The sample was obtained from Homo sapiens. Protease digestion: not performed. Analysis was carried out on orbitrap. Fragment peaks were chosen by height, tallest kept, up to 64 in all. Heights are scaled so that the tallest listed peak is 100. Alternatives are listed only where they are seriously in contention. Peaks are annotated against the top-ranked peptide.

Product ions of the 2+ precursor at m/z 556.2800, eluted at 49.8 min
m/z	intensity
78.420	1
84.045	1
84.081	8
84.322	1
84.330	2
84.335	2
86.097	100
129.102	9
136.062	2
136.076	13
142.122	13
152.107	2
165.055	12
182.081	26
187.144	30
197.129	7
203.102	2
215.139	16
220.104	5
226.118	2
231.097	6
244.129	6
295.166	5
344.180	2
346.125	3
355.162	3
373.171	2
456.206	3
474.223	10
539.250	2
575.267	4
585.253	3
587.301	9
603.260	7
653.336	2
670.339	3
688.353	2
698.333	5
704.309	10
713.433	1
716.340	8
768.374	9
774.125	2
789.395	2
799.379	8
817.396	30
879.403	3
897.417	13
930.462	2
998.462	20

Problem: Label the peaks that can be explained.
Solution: y1 +Y (182.081) | y2 +L (295.166) | y6 (768.374) | y7 +E (897.417) | y8 +T (998.462) | b2 +IT (215.139) | b3 +E (344.180) | b5 +DK (587.301) | b6 +T (688.353) | b7 +E (817.396) | b8 +L (930.462) | y7-H2O (879.403) | b2-H2O (197.129) | b6-H2O (670.339) | b7-H2O (799.379) | a2 (187.144) | a7 (789.395) | TE-CO internal (203.102) | TE internal (231.097) | DK internal (244.129) | TED internal (346.125) | EDK-H2O internal (355.162) | EDK internal (373.171) | E-H2O immonium (84.045) | K-NH3 immonium (84.081) | L/I immonium (86.097) | Y immonium (136.076)

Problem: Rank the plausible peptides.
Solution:
  ITEDKTELY	99%

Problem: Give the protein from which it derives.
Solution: E3 ubiquitin-protein ligase RNF213 (RNF213, Q63HN8), residues 4163 to 4171.

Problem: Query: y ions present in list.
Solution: y1, y2, y6, y7 and y8.

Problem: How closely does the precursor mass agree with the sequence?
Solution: Error +0.9 ppm vs. calculated m/z 556.2795.